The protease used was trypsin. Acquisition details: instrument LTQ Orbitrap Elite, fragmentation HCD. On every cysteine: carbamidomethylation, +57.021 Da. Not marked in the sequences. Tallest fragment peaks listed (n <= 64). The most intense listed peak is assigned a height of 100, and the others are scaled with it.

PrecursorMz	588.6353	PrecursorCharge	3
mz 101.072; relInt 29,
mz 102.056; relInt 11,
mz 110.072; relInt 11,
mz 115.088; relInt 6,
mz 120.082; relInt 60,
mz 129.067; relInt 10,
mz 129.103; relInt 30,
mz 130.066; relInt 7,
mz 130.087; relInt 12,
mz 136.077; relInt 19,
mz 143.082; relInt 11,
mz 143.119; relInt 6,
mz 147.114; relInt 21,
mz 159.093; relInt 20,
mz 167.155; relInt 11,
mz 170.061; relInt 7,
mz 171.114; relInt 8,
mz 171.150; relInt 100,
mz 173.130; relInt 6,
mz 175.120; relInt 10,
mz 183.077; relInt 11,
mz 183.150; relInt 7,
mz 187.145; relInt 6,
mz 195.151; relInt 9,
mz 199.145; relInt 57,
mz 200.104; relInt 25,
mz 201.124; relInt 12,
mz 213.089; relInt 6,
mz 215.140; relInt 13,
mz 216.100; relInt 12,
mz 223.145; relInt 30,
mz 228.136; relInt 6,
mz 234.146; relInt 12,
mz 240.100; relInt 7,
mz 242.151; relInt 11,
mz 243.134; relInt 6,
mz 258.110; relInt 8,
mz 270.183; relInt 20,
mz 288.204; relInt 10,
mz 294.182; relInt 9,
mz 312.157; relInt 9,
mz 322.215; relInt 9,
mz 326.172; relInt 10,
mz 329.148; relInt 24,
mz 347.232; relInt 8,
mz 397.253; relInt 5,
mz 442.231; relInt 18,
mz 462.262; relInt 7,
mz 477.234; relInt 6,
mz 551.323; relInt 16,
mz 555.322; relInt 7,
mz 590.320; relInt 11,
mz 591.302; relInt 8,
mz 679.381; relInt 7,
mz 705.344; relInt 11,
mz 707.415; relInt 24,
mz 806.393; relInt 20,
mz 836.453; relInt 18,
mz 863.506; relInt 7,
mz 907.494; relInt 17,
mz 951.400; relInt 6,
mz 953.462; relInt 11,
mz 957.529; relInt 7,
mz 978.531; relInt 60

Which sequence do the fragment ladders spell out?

Taking the precursor at m/z 588.6353 with its charge of 3+, we get a neutral mass of 1762.884 Da.

In the y series, reading runs from the C-terminus and begins at water plus a proton (19.018):
y1 147.114: +128.096 = K
y2 234.146: +87.032 = S
y3 347.232: +113.086 = L/I
y4 462.262: +115.030 = D
y5 591.302: +129.040 = E
y6 705.344: +114.042 = N
y7 806.393: +101.049 = T
y8 953.462: +147.069 = F
Last y -> MH+ (whole peptide): 810.43 = a stretch that the mass alone does not identify

Starting from a proton (1.007), the b series reads from the N-terminus:
b2 200.104: +199.097 = possibly A + Q (order not shown)
b3 329.148: +129.044 = E
b4 442.231: +113.083 = L/I
b5 555.322: +113.091 = L/I

From b 555.322, y 953.462 and the neutral mass: 256.11 = maybe Q + Q

What the steps support is {199.097}ELL{256.11}FTNEDLSK; they leave the rest open. Mass does not tell L from I, so L stands for either.

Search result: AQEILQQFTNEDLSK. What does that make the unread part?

199.097 = AQ (calculated 199.096)
256.11 = QQ (calculated 256.117)
Total: 1762.874 Da calculated, 1762.884 Da from the precursor.

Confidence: very strong, 99%
Peaks accounted for: {"y1": 147.114, "y2": 234.146, "y3": 347.232, "y4": 462.262, "y5": 591.302, "y6": 705.344, "y7": 806.393, "y8": 953.462, "y8^2+": 477.234, "b2": 200.104, "b3": 329.148, "b4": 442.231, "b5": 555.322, "y1-18": 129.103, "y1-17": 130.087, "b2-17": 183.077, "Q immonium": 101.072, "E immonium": 102.056, "F immonium": 120.082}
Likely interfering peptide: VVAAEGVGSLFK (2+), giving b2 199.145, b3 270.183, y2 294.182, y5 551.323, y7 707.415, y8 836.453, y9 907.494, y10 978.531